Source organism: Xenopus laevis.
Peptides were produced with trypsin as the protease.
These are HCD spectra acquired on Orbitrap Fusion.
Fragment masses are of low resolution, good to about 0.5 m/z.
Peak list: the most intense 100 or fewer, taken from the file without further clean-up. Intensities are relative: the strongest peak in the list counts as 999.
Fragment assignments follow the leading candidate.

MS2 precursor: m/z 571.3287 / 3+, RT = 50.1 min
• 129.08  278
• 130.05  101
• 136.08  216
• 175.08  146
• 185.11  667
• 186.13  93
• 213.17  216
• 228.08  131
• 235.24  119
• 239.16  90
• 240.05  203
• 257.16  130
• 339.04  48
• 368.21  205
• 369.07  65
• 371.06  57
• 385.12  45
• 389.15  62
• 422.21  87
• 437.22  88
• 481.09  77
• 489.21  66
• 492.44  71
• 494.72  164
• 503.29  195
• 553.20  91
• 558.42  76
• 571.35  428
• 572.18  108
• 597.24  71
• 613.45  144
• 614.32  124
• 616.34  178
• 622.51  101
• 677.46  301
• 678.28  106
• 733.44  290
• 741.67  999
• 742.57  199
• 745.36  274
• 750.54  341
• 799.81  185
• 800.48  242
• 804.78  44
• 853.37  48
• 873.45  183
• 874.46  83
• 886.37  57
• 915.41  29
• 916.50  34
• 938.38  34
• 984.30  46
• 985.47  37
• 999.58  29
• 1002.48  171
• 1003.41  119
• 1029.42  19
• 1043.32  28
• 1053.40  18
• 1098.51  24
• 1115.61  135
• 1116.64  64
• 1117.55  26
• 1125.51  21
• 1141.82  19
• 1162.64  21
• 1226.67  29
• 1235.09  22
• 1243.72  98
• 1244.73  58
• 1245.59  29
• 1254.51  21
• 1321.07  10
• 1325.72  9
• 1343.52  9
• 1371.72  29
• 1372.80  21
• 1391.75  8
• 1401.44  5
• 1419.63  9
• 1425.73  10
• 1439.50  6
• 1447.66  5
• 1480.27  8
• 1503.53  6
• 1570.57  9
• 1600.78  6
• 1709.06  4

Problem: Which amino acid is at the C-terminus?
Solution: Arginine, i.e. R.

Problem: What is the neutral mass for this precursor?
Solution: Subtract 1.00728 from the m/z and multiply the result by 3: 1710.964 Da.

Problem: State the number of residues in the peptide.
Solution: 14 residues in total.

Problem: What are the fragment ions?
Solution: 175.08 -> y1 +R, 389.15 -> y3 +TL, 503.29 -> y4 +N, 616.34 -> y5 +L, 745.36 -> y6 +E, 873.45 -> y7 +K, 437.22 -> y7²⁺, 1002.48 -> y8 +E, 1115.61 -> y9 +L, 558.42 -> y9²⁺, 1243.72 -> y10 +Q, 622.51 -> y10²⁺, 1371.72 -> y11 +Q, 750.54 -> y12²⁺ +Q, 799.81 -> y13²⁺ +V, 213.17 -> b2 +LV, 235.24 -> b4²⁺ +QQ, 597.24 -> b5 +Q, 1098.51 -> y9-NH3, 1226.67 -> y10-NH3, 613.45 -> y10-H2O²⁺, 677.46 -> y11-H2O²⁺, 741.67 -> y12-H2O²⁺, 185.11 -> a2, 874.46 -> y7 M+1, 1003.41 -> y8 M+1, 1116.64 -> y9 M+1, 1244.73 -> y10 M+1, 1372.80 -> y11 M+1

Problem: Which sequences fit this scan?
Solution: LVQQQLEKELNTLR
Match probability: 99%
Alternatives: nothing close